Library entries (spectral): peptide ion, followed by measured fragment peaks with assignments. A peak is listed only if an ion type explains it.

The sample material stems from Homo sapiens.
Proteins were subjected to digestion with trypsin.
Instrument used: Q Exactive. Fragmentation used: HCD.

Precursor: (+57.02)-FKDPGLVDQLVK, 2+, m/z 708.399
120.081=31 F immonium
129.102=91 y1-H2O+
130.086=15 y1-NH3+
147.113=22 y1+
177.102=100 a1+
187.108=14 int. VD-CO
213.086=8 int. DP
215.103=6 int. VD
244.129=6 int. KD
246.181=9 y2+
333.192=33 b2+
448.219=37 b3+
482.262=7 int. PGLVD
487.328=7 y4+
602.354=9 y5+
606.353=5 y11++
871.533=7 y8+
968.578=79 y9+
1083.603=35 y10+
Estimated confidence: fairly high

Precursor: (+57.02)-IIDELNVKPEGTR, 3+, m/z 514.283
143.118=100 a1+
171.113=5 b1+
175.119=17 y1+
201.123=6 int. ID-CO
217.082=6 int. DE-CO
228.134=5 int. LN
229.117=6 int. ID
245.077=16 int. DE
256.202=25 a2+
333.188=7 y3+
358.161=12 int. IDE
450.747=6 y8++
472.202=6 int. DELN
507.291=8 y9++
559.283=43 y5+
571.810=7 y10++
629.326=21 y11++
685.866=10 y12++
687.378=20 y6+
786.451=8 y7+
900.488=12 y8+
Estimated confidence: fairly high